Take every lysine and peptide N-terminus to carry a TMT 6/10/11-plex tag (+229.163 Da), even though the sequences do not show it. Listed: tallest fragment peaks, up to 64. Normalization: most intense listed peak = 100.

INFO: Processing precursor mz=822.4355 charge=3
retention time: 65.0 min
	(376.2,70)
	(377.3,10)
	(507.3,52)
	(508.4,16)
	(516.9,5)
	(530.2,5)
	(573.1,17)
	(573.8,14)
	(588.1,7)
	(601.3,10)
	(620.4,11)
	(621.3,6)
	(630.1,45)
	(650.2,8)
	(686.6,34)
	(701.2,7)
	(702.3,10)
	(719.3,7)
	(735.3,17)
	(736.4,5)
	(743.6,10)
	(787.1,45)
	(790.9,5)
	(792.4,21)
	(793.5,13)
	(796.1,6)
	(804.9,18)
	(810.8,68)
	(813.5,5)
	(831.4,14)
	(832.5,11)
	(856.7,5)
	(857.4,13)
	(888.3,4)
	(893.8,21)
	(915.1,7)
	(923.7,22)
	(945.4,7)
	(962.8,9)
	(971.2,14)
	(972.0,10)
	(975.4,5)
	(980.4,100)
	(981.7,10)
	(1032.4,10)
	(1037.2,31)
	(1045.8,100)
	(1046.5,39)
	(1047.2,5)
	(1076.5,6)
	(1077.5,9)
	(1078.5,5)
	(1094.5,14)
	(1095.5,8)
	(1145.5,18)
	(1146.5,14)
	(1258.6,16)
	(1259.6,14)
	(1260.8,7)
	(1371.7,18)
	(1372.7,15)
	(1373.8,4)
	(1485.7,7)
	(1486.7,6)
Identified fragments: {"376.2": "y1 +K", "507.3": "y2 +M", "620.4": "y3 +L", "735.3": "y4 +D", "792.4": "y5 +G", "1094.5": "y8 +NST", "530.2": "b3 +GNE", "601.3": "b4 +A", "702.3": "b5 +T", "831.4": "b6 +E", "888.3": "b7 +G", "975.4": "b8 +S", "1032.4": "b9 +G", "1145.5": "b10 +L", "1258.6": "b11 +L", "630.1": "b11++", "1371.7": "b12 +L", "686.6": "b12++", "1485.7": "b13 +N", "743.6": "b13++", "787.1": "b14++ +S", "923.7": "b17++ +TGD", "1045.8": "b19++ +LM", "1076.5": "y8-H2O", "1077.5": "y8-NH3", "971.2": "b18-H2O++", "980.4": "y7 or b18++", "377.3": "y1 M+1", "508.4": "y2 M+1", "621.3": "y3 M+1", "736.4": "y4 M+1", "793.5": "y5 M+1", "1078.5": "y8-NH3 M+1", "1095.5": "y8 M+1", "1146.5": "b10 M+1", "1259.6": "b11 M+1", "1372.7": "b12 M+1", "1486.7": "b13 M+1"}
Rank 1: GNEATEGSGLLLNSTGDLMK - 0.99
Molecular formula: C98[13C]8H179N25[15N]2O37S | Mass error: -1.6 ppm | Intensity explained: 70% | Backbone bonds with an ion: 17 of 19 | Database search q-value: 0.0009 | From protein: Zinc finger FYVE domain-containing protein 9 (ZFYVE9, O95405) | Precursor neutral mass: 2464.285 Da | Order not shown by the fragments: G1-E3

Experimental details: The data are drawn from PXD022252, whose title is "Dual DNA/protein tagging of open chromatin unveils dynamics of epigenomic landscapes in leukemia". Sample origin: Homo sapiens. Recorded for this sample: material: nuclear lysate; extract: streptavidin enrichment of biotin-tagged chromatin proteins. Digestion enzyme: trypsin. Spectra from LTQ Orbitrap, fragmentation method CID. Fragments were measured at unit resolution, so match them within 0.5 m/z.